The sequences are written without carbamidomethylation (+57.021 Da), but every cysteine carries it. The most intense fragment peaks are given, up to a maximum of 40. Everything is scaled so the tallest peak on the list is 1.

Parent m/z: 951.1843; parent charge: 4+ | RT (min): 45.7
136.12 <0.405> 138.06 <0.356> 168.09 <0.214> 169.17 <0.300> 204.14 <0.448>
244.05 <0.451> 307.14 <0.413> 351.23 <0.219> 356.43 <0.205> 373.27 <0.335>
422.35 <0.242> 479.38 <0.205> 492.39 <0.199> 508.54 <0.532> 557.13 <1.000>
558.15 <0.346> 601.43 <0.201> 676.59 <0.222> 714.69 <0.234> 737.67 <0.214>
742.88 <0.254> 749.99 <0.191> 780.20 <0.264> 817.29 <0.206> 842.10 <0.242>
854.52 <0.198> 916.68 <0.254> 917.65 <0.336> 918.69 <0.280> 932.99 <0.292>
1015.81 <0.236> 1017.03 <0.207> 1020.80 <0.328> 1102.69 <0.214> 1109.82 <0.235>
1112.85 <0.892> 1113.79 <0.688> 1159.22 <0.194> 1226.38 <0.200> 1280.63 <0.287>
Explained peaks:
136.12 → imm. Y
307.14 → y2
351.23 → b3
422.35 → b4
492.39 → y4
508.54 → y9^2
557.13 → y10^2
1015.81 → y9
1112.85 → y10
1113.79 → y10 isotope
Proposed peptide: VNHATPSAAYAHSADRDWYSDNEMPPEALIQGCK
Probability correct: 0.60

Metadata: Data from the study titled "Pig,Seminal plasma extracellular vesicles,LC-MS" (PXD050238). The material is from Sus scrofa domesticus. Extracellular vesicles isolated from seminal plasma by differential ultracentrifugation and 0.22 µm filtration; lysed in 8 M urea, reduced, alkylated, trypsin-digested by FASP; C18 nano-LC with 12-step separation on Orbitrap Fusion, data-dependent MS/MS. Recorded for this sample: strain: Yorkshire; material: seminal plasma extracellular vesicles; extract: ultracentrifugation-isolated vesicles, urea lysis, FASP trypsin digest. The digesting enzyme was trypsin. Note that the data were acquired on Orbitrap Fusion with HCD fragmentation. Fragment m/z values are accurate only to about 0.5.